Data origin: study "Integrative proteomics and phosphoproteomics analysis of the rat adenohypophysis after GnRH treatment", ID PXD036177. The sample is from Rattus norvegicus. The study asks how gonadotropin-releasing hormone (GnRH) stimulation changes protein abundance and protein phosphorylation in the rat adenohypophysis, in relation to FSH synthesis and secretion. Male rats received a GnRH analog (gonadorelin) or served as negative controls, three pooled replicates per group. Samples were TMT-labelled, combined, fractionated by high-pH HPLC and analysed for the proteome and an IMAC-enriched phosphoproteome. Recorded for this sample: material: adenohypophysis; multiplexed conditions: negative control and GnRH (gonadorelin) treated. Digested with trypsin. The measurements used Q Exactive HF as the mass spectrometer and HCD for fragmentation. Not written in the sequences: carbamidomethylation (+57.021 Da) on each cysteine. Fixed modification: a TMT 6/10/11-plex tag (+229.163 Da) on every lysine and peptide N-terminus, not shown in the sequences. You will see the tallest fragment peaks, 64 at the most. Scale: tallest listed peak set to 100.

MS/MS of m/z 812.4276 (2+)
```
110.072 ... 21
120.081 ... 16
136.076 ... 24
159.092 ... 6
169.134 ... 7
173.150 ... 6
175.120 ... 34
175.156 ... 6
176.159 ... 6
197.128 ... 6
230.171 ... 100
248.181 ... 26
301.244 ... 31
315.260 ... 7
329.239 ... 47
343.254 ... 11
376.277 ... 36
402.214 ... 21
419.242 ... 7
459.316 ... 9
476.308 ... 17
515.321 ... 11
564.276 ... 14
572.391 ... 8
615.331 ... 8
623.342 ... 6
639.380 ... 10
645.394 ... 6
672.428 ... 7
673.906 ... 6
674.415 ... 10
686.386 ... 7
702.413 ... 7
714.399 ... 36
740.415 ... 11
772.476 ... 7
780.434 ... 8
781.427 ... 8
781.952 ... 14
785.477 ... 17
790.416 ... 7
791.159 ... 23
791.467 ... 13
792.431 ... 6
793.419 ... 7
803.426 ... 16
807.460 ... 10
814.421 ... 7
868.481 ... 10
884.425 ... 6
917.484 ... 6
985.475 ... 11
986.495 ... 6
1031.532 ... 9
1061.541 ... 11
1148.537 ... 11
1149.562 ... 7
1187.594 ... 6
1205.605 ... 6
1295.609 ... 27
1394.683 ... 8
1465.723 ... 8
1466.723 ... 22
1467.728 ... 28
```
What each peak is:
y1 +R 175.120
y3 +PF 419.242
y8 884.425
y9 +T 985.475
y10 +Y 1148.537
y11 +F 1295.609
b1 +V 329.239
b2 +F 476.308
b3 +Y 639.380
b4 +T 740.415
b6 +AG 868.481
b7 +Y 1031.532
b9 +SS 1205.605
y3-NH3 402.214
b9-H2O 1187.594
a1 301.244
precursor-H2O²⁺ 803.426
Imm-F 120.081
Imm-Y 136.076
tag ion 230.171
Proposed peptide: VFYTAGYSSPFR
Reliability: very high
PTMs: only the fixed ones
Chemical formula: C75[13C]4H111N16[15N]O20
Calculated mass: 1622.8296 Da
Cleavages seen: 8 of 11
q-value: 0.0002
Protein: Heme-binding protein 2 (Hebp2, A6JPA3)
Position in protein: 171-182
Measured neutral mass: 1622.841 Da